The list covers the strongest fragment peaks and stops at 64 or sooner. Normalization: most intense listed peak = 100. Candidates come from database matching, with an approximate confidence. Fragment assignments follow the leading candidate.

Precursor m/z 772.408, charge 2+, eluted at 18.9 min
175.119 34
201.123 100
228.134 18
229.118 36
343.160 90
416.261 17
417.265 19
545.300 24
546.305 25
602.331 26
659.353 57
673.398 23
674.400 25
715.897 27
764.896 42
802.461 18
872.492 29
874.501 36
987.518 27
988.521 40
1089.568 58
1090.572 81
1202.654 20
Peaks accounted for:
y1 +R	175.119
y3 +QI	416.261
y4 +Q[Deamidated]	545.300
y5 +K	673.398
y7 +AQ	872.492
y8 +D	987.518
b2 +DL	229.118
b3 +N	343.160
a2	201.123
int. LN	228.134
Plausible peptides:
1. DLNLTDAQKQ[Deamidated]QIR 85%
2. DLNLTDAQKQQ[Deamidated]IR 10%
The fragments leave the site open.
Chemical formula: C64H110N20O24
Calculated monoisotopic mass: 1542.8002 Da
Explained intensity: 46%
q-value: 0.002
Taxon: Escherichia coli
Precursor neutral mass: 1542.801 Da
Residues whose order the peaks leave open: D1-L2, L4-T5, A7-Q8, Q11-I12

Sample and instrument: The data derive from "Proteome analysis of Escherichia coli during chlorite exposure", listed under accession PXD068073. The sample was taken from Escherichia coli. Proteins were subjected to digestion with trypsin. The instrument was Orbitrap Astral.